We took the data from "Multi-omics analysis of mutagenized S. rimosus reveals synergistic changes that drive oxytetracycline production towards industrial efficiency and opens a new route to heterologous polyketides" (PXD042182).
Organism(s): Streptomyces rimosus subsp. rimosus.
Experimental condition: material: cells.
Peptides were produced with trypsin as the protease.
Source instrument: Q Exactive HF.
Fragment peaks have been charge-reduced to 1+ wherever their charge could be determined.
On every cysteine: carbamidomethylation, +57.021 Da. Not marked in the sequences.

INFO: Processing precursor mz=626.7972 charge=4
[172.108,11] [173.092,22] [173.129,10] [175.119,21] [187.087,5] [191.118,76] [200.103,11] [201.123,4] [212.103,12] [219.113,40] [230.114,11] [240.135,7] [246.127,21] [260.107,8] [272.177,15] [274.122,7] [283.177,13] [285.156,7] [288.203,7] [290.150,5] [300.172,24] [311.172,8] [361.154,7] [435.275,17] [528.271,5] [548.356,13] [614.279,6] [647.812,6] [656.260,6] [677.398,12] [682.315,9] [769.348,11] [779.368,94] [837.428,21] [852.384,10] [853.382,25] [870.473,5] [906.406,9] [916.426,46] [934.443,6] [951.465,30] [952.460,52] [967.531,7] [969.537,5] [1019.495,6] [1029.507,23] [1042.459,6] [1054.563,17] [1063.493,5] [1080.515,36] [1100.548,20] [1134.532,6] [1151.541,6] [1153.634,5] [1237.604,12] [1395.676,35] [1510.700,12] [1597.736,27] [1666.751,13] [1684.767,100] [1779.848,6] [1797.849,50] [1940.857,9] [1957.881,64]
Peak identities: 173.129 (int TV-CO), 175.119 (y1), 191.118 (a2), 201.123 (int TV), 212.103 (int PN), 219.113 (b2), 230.114 (int AGT), 246.127 (int CL-CO), 260.107 (int VC), 274.122 (int CL), 290.150 (b3), 361.154 (int TVC), 647.812 (y11++), 682.315 (y5), 779.368 (y6), 916.426 (y7), 1029.507 (y8), 1100.548 (y9), 1134.532 (y21-H2O++), 1237.604 (y10), 1395.676 (y12), 1510.700 (y13), 1597.736 (y14), 1666.751 (y15-H2O), 1684.767 (y15), 1779.848 (y16-H2O), 1797.849 (y16), 1940.857 (y17-NH3), 1957.881 (y17)
Best match: AFAGTVCLSSDTGHALHPNYTER
Certainty: 99%
PTMs: only the fixed ones
Formula: C107H162N32O36S
Calculated mass: 2503.1550 Da
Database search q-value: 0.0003
Species: Streptomyces rimosus
Residues the ladder does not order: A1-F2, G4-V6, N19-E22